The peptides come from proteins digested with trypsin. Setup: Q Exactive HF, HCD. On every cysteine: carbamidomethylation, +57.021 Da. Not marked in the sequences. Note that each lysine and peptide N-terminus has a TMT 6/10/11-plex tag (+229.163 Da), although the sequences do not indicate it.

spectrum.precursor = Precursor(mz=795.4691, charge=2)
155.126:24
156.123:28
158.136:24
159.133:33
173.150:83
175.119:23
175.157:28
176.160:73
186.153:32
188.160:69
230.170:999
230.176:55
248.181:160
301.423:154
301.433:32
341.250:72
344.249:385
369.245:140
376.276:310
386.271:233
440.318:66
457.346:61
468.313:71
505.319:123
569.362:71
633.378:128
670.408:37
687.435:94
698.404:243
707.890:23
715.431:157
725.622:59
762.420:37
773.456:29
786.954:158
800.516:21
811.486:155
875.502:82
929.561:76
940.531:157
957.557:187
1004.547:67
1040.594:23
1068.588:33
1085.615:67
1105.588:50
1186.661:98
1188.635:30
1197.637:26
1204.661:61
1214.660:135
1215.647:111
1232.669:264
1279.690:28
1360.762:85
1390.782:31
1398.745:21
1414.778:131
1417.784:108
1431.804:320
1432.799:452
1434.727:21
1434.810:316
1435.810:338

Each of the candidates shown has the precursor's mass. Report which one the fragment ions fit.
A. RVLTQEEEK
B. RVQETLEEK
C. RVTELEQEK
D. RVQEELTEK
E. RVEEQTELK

Result: C, RVTELEQEK. A count of matched b and y ions gives 7 for A, 7 for B, 13 for C, 7 for D and 5 for E.

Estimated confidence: 99%
Peak annotations: 230.170 (cleaved tag), 376.276 (y1), 386.271 (b1), 457.346 (a2), 468.313 (b2-NH3), 505.319 (y2), 569.362 (b3-NH3), 633.378 (y3), 687.435 (a4), 698.404 (b4-NH3), 715.431 (b4), 762.420 (y4), 786.954 (prec-NH3 2+), 811.486 (b5-NH3), 875.502 (y5), 929.561 (a6), 940.531 (b6-NH3), 957.557 (b6), 1004.547 (y6), 1068.588 (b7-NH3), 1085.615 (b7), 1105.588 (y7), 1186.661 (y8-H2O), 1197.637 (b8-NH3), 1204.661 (y8), 1214.660 (b8)